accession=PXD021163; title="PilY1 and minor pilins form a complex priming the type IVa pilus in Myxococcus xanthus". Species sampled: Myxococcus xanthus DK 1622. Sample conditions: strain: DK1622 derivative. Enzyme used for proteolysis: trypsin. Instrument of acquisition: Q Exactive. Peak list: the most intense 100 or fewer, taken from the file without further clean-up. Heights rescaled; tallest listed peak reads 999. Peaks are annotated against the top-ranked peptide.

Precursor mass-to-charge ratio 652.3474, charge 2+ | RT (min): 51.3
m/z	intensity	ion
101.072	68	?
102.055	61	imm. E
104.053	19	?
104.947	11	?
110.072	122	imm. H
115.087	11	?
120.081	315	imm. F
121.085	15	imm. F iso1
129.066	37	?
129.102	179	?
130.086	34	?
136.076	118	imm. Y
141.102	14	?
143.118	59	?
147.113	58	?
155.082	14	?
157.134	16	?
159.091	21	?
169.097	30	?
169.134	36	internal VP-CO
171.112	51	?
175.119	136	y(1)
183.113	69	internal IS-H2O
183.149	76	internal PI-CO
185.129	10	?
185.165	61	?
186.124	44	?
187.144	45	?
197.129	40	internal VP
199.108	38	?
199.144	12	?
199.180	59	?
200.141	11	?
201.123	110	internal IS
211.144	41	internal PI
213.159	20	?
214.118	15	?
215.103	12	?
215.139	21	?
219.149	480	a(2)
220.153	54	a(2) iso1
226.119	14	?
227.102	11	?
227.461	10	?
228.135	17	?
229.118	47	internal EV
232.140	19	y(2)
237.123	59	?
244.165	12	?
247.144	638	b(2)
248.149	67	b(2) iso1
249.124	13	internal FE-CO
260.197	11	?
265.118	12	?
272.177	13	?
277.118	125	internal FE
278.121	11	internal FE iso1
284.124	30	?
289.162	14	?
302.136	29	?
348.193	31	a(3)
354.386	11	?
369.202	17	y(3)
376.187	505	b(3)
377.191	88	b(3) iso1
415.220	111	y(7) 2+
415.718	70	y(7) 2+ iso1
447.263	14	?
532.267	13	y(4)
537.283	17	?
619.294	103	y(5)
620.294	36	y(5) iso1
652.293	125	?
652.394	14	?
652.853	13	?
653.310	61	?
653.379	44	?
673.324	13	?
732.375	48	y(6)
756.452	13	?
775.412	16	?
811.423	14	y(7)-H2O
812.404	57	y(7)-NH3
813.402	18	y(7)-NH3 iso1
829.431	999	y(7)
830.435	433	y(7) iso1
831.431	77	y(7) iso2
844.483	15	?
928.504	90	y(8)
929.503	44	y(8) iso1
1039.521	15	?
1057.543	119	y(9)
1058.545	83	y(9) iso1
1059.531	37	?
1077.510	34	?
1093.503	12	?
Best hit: VFEVPISYHGR (prob. 90%)
PTMs: none
Chemical formula: C61H90N16O16
Calculated monoisotopic mass: 1302.6721 Da
Precursor error: +6.3 ppm
Intensity explained: 77%
Backbone bonds with an ion: 9 of 10
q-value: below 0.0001
Protein match: Glycosyl transferase, group 2 family protein (MXAN_6784, Q1CXH2)
Residues: 202-212
Measured neutral mass: 1302.680 Da